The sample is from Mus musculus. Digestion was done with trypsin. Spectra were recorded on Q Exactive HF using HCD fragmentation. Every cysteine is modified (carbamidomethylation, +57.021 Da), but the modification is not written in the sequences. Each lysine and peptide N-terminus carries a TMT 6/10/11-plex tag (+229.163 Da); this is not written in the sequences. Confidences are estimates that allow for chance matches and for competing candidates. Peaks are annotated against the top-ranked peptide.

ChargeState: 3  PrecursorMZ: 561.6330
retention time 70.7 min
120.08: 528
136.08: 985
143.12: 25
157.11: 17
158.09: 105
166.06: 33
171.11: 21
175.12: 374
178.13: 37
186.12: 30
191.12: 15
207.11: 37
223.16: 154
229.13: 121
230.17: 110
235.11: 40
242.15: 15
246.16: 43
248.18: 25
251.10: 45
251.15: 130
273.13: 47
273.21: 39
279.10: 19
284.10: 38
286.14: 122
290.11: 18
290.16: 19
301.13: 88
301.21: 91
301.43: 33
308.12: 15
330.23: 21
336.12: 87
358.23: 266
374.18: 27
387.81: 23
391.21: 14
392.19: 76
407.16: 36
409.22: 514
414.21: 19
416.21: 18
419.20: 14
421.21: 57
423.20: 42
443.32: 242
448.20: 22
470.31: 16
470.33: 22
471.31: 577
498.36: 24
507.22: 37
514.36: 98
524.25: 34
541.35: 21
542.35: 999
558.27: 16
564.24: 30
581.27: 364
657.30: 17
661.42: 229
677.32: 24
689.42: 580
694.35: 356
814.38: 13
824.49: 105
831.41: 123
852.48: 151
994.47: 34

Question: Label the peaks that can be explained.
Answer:
* 120.08 = imm(F)
* 136.08 = imm(Y)
* 143.12 = int(GI-28)
* 157.11 = y1-18
* 158.09 = y1-17
* 171.11 = int(GI)
* 175.12 = y1
* 207.11 = int(YA-28)
* 223.16 = int(HL-28)
* 229.13 = y2-17
* 230.17 = cleaved tag
* 235.11 = int(YA)
* 242.15 = int(GIA)
* 246.16 = y2
* 251.10 = int(DY-28)
* 251.15 = int(HL)
* 273.13 = int(YH-28)
* 273.21 = a1
* 279.10 = int(DY)
* 286.14 = int(LGD)
* 301.13 = int(YH)
* 301.21 = b1
* 330.23 = a2
* 336.12 = int(GDY)
* 358.23 = b2
* 391.21 = y3-18
* 392.19 = y3-17
* 407.16 = int(GDYA)
* 409.22 = y3
* 414.21 = int(YHL)
* 416.21 = y7^2+
* 423.20 = int(HLGD)
* 443.32 = a3
* 448.20 = int(FYH)
* 471.31 = b3
* 507.22 = y4-17
* 514.36 = a4
* 524.25 = y4
* 542.35 = b4
* 564.24 = y5-17
* 581.27 = y5
* 661.42 = a5
* 677.32 = y6-17
* 689.42 = b5
* 694.35 = y6
* 814.38 = y7-17
* 824.49 = a6
* 831.41 = y7
* 852.48 = b6
* 994.47 = y8

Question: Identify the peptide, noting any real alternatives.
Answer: AGIAFYHLGDYAR - 99%

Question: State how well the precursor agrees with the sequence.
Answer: The computed m/z is 561.6333; the error is therefore -0.5 ppm.

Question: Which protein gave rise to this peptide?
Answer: Tetratricopeptide repeat protein 9B (Ttc9b, Q9D6E4), residues 175 to 187.

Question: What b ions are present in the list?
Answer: b1, b2, b3, b4, b5 and b6.